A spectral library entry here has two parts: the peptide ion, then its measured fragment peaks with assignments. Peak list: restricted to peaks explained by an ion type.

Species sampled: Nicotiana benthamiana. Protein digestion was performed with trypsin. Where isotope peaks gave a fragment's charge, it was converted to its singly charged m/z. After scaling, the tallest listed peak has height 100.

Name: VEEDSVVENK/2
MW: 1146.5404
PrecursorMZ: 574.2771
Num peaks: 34
102.055 19 Imm-E
129.102 35 y1-H2O
130.086 7 y1-NH3
147.113 13 y1
169.097 4 internal SV-H2O
187.108 5 internal SV
201.123 100 a2
229.118 69 b2
231.097 3 internal EE-CO
241.082 7 internal EE-H2O
244.129 8 y2-NH3
259.092 6 internal EE
261.155 33 y2
284.124 5 internal DSV-H2O
302.134 5 internal DSV
314.097 4 internal EDS-H2O
332.108 4 internal EDS
358.160 6 b3
372.187 22 y3-H2O
373.171 4 y3-NH3
390.198 23 y3
431.177 7 internal EDSV
472.240 4 y4-NH3
489.266 38 y4
542.209 7 b5-H2O
560.219 5 b5
588.334 9 y5
641.277 5 b6-H2O
675.366 19 y6
790.394 27 y7
901.425 11 y8-H2O
919.436 60 y8
1030.467 8 y9-H2O
1048.479 23 y9
P(correct): 99%

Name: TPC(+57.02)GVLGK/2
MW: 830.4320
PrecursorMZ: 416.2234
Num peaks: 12
129.102 42 y1-H2O
130.086 20 y1-NH3
133.043 27 Imm-C(cam)
147.113 35 y1
171.113 17 a2
199.108 8 b2
204.134 15 y2
317.218 6 y3
473.313 10 y5
633.339 32 y6
730.391 100 y7
831.445 78 p
P(correct): 98%

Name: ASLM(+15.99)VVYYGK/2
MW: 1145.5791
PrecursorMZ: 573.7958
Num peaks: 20
129.102 62 y1-H2O
130.086 25 y1-NH3
131.082 23 a2
136.076 67 Imm-Y
147.113 49 y1
159.076 50 b2
186.124 17 y2-H2O
204.134 78 y2
254.150 51 b3-H2O
272.160 17 b3
346.179 18 internal M(+15.99)VV
367.197 77 y3
419.195 18 b4
530.261 78 y4
629.329 73 y5
728.398 100 y6
811.434 68 y7-CH4SO
875.433 64 y7
924.519 29 y8-CH4SO
988.517 16 y8
P(correct): 99%

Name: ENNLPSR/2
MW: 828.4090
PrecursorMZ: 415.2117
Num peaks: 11
102.055 21 a1
112.087 8 Imm-R-NH3
158.092 8 y1-NH3
175.119 40 y1
226.082 15 b2-H2O
262.152 11 y2
340.125 30 b3-H2O
359.203 100 y3
472.287 14 y4
586.329 23 y5
829.417 78 p
P(correct): 99%

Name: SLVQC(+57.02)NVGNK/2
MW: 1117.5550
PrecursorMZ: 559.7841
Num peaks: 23
101.071 9 Imm-Q
129.102 17 y1-H2O
130.086 5 y1-NH3
147.113 10 y1
173.128 100 a2
183.113 6 b2-H2O
200.139 18 internal VQ-CO
201.123 75 b2
228.134 30 internal VQ
261.155 5 y2
275.080 4 internal C(+57.02)N
300.192 6 b3
318.177 21 y3
410.239 10 b4-H2O
417.245 8 y4
428.250 4 b4
502.208 4 internal VQC(+57.02)N
531.288 10 y5
674.293 5 y6-NH3
691.319 42 y6
802.350 25 y7-NH3
819.377 36 y7
918.446 35 y8
P(correct): 99%

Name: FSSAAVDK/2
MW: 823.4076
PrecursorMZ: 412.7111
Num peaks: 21
120.081 100 Imm-F
129.102 11 y1-H2O
130.086 5 y1-NH3
131.081 3 internal SA-CO
143.118 6 internal AV-CO
147.113 9 y1
159.076 3 internal SA
171.113 7 internal AV
207.113 30 a2
217.097 4 b2-H2O
230.114 5 internal SAA
235.108 9 b2
262.139 14 y2
304.128 3 b3-H2O
317.146 5 internal SSAA
361.207 6 y3
432.246 7 y4
503.281 7 y5
590.314 36 y6
659.341 3 y7-H2O
677.346 40 y7
P(correct): 99%